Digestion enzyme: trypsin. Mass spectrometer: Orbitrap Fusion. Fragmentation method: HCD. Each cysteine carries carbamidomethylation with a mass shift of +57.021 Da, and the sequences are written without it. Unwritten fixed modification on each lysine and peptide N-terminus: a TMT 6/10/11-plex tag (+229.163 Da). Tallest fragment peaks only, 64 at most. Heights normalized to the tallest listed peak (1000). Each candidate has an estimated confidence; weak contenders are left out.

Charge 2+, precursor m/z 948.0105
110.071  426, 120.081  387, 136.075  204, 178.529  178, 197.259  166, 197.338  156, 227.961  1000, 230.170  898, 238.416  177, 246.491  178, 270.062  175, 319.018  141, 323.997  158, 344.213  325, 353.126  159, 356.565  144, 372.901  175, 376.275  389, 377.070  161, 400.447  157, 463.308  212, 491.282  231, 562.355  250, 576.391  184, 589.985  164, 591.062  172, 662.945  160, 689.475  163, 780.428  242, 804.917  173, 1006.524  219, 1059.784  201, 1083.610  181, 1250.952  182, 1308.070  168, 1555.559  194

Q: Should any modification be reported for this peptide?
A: No, none to report.

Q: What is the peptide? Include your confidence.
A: NFPLTSPESMWK
How sure: almost certain

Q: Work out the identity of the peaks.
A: 120.08 [immonium F] | 230.17 [intact tag] | 344.21 [b1] | 376.28 [y1] | 491.28 [b2] | 562.36 [y2] | 780.43 [y4] | 1006.52 [y6]